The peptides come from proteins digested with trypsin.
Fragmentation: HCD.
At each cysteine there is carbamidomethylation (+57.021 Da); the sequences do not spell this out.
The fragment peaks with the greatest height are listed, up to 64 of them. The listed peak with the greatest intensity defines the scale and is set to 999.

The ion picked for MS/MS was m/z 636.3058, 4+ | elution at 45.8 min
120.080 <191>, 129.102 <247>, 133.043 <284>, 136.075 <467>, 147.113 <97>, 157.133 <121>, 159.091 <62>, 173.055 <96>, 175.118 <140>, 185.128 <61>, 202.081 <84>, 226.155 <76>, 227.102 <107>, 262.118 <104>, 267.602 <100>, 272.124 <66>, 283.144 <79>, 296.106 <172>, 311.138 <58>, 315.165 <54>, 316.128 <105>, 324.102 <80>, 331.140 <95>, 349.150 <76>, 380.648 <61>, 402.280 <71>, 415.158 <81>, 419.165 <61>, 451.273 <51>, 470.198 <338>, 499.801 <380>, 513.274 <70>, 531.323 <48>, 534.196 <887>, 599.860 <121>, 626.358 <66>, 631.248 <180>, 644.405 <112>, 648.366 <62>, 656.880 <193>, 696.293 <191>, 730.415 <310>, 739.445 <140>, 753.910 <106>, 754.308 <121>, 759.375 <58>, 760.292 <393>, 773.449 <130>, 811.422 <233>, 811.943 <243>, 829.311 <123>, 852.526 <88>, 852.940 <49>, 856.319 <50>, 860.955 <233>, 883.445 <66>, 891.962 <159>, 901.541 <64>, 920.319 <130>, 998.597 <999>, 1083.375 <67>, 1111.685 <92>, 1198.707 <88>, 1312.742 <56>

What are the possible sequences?
RM(+15.99)DDPECYFNSLPKELEVKR
Assignment confidence: almost certain
Could also be: -

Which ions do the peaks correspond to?
120.08  immonium F
133.04  immonium C(cam)
136.08  immonium Y
175.12  y1
202.08  NS internal
226.16  PK internal
227.10  PE internal
262.12  FN internal
267.60  b4(2+)
283.14  YF-CO internal
296.11  CY-CO internal
311.14  YF internal
315.17  NSL internal
316.13  b5(2+)
324.10  CY internal
331.14  FNS-H2O internal
349.15  FNS internal
380.65  b6(2+)
402.28  y3
419.17  b3
451.27  y7(2+)
470.20  b4-CH4SO
499.80  y8(2+)
531.32  y4
534.20  b4
599.86  y10(2+)
631.25  b5
644.41  y5
648.37  y11-NH3(2+)
656.88  y11(2+)
696.29  b6-CH4SO
730.42  y12(2+)
760.29  b6
773.45  y6
811.94  y13(2+)
856.32  b7-CH4SO
883.45  y14-NH3(2+)
891.96  y14(2+)
901.54  y7
920.32  b7
998.60  y8
1083.38  b8
1111.69  y9
1198.71  y10
1312.74  y11

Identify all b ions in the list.
b3, b4, b5, b6, b7 and b8.

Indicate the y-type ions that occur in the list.
y1, y3, y4, y5, y6, y7, y8, y9, y10, y11, y12, y13 and y14.